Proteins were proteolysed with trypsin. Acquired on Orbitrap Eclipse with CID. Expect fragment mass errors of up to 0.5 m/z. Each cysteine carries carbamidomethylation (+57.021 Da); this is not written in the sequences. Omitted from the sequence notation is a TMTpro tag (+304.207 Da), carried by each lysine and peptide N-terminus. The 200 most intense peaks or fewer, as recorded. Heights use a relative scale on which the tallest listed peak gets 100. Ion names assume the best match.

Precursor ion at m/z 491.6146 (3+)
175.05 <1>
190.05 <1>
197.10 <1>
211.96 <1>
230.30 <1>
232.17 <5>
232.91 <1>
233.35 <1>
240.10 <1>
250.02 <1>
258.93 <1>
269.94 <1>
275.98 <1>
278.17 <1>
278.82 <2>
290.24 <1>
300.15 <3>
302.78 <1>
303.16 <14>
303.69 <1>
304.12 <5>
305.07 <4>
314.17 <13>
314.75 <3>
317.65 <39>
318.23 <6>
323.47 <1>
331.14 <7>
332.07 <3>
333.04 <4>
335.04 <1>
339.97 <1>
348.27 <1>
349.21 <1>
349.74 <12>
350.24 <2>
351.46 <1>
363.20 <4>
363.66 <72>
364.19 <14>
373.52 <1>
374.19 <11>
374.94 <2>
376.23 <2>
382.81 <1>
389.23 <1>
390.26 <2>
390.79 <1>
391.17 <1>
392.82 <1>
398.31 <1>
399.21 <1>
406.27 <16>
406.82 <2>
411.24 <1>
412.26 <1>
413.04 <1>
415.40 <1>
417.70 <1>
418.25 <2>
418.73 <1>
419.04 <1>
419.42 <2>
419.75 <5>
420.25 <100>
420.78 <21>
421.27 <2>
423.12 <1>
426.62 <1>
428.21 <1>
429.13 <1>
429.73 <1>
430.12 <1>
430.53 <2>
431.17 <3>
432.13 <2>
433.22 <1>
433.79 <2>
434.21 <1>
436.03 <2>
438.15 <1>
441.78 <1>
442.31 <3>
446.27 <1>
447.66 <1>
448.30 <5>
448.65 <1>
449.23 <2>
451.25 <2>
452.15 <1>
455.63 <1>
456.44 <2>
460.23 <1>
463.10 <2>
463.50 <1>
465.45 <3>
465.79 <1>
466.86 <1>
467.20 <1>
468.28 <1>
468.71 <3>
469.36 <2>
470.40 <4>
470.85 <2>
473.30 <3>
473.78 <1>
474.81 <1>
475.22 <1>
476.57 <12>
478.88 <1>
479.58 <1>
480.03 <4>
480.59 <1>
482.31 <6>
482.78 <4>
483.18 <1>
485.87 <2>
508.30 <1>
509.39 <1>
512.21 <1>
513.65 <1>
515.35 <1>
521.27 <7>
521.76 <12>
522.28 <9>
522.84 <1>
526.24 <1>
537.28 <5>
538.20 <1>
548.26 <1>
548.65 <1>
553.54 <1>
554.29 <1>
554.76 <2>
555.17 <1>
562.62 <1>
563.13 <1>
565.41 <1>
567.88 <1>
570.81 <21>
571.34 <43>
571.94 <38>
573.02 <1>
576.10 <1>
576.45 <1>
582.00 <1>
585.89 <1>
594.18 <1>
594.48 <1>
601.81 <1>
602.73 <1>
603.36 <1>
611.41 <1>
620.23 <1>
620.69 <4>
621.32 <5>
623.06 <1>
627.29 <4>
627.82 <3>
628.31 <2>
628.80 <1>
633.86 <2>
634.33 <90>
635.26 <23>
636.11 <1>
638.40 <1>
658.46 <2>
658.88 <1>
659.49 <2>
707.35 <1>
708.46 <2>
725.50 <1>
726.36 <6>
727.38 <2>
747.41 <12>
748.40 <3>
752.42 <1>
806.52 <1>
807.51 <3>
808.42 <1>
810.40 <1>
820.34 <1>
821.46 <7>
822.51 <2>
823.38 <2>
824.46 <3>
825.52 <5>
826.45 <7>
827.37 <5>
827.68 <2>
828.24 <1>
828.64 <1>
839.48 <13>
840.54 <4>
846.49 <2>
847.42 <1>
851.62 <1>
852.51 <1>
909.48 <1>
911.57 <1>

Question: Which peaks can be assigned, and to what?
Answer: 314.17 b4(2+); 317.65 y6(2+); 363.66 b5(2+); 374.19 y7(2+); 406.27 y3-NH3; 420.25 b6(2+); 442.31 b1; 537.28 y5; 538.20 y5 M+1; 627.29 b4; 634.33 y6; 635.26 y6 M+1; 726.36 b5; 727.38 b5 M+1; 747.41 y7; 748.40 y7 M+1; 839.48 b6; 840.54 b6 M+1

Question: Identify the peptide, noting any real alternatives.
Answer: HGGAVLPGGFTR - very strong

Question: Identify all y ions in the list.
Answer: y5, y6 and y7.